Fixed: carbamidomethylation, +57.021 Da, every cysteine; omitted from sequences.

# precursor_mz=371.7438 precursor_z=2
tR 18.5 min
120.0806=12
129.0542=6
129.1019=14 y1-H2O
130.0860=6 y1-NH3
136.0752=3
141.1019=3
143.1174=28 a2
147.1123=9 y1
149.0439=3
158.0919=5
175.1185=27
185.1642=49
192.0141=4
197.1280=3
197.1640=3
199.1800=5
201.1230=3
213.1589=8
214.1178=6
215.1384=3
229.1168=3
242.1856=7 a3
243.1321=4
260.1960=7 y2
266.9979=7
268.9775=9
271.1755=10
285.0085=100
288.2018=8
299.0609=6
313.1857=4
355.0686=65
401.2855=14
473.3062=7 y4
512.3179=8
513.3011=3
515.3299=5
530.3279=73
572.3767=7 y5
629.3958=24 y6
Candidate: LGVVNLK
Conf.: 90%
Molecular formula: C34H63N9O9
Mass error: -2.5 ppm
Residues the ladder does not order: V4-N5

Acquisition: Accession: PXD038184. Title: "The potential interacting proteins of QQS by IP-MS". The biological source of the sample is Arabidopsis thaliana. The study looks for proteins that interact with QQS during Arabidopsis pollen development. Anther proteins from wild type and from plants overexpressing tagged QQS (35S:QQS-Flag or 35S:QQS-GFP) at flower stages 12-15 were immunoprecipitated with anti-Flag or GFP-Trap beads and analysed by mass spectrometry. Recorded for this sample: material: anthers; time: flower stage 12-15; extract: immunoprecipitate. The proteins underwent trypsin digestion. Run on LTQ, fragmented with HCD.